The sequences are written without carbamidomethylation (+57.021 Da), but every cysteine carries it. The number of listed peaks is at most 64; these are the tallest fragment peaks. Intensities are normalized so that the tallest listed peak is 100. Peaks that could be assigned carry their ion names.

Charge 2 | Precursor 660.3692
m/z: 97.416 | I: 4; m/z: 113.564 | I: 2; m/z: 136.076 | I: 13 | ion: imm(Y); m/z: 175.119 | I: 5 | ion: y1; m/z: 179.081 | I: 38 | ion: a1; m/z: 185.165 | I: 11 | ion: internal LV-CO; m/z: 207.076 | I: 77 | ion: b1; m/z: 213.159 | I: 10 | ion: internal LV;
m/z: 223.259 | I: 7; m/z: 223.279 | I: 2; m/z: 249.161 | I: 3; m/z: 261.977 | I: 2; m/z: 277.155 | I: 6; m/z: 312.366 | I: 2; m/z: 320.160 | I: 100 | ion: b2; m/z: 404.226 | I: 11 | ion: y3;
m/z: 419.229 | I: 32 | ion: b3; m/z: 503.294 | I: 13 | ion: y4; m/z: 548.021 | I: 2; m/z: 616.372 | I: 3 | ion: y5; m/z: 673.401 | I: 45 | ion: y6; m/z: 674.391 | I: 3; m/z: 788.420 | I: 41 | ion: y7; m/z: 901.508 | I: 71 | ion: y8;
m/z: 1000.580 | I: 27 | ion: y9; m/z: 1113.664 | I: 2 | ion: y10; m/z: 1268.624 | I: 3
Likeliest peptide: (+43.01)-YLVIDGIVTQR [strong]
PTMs: carbamylation on the N-terminus
Calculated mass: 1318.7245 Da
Explained intensity: 93%
Backbone bonds with an ion: 9 of 10
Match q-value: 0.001
From protein: DNA primase DnaG (dnaG, A0A060HGP2)
Taxon: Nitrososphaera viennensis
Precursor neutral mass: 1318.724 Da

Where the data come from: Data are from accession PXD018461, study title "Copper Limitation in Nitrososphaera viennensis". The biological source of the sample is Nitrososphaera viennensis EN76. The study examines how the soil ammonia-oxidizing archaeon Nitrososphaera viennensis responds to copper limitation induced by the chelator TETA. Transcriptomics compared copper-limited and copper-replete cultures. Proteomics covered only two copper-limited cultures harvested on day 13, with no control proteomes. Sample conditions: strain: EN76; material: cells; treatment: copper limitation (TETA chelator); time: 13 days; extract: TRIzol protein extract. Digest: trypsin. The data come from Q Exactive Plus. Multiply charged fragments may be listed at their singly charged m/z, since the data were charge-deconvoluted.